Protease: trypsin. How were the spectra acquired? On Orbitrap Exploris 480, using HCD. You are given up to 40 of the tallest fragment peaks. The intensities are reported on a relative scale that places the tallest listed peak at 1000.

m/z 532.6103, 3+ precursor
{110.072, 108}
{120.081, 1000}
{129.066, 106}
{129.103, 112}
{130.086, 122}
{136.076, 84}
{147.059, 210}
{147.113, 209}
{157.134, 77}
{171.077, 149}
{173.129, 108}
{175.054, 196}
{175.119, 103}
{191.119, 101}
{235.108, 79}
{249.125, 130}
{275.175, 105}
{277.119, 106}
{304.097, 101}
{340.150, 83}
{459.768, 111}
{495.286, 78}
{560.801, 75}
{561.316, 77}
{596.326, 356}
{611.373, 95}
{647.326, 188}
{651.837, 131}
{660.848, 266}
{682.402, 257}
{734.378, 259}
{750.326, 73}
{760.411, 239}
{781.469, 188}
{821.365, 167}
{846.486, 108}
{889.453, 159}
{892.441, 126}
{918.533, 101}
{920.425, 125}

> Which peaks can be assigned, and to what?
110.072,H immonium
120.081,F immonium
129.066,b2+
175.119,y1+
249.125,internal FE-CO
277.119,internal FE
459.768,y8++
495.286,y9++
560.801,y10++
596.326,y11++
651.837,y12-H2O++
660.848,y12++
682.402,y6+
734.378,y13++
781.469,y7+
918.533,y8+

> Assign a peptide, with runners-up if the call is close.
{"GAFEAMAHVASLVHR": "99%"}

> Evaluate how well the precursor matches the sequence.
Calculated m/z: 532.6086; error: +3.3 ppm.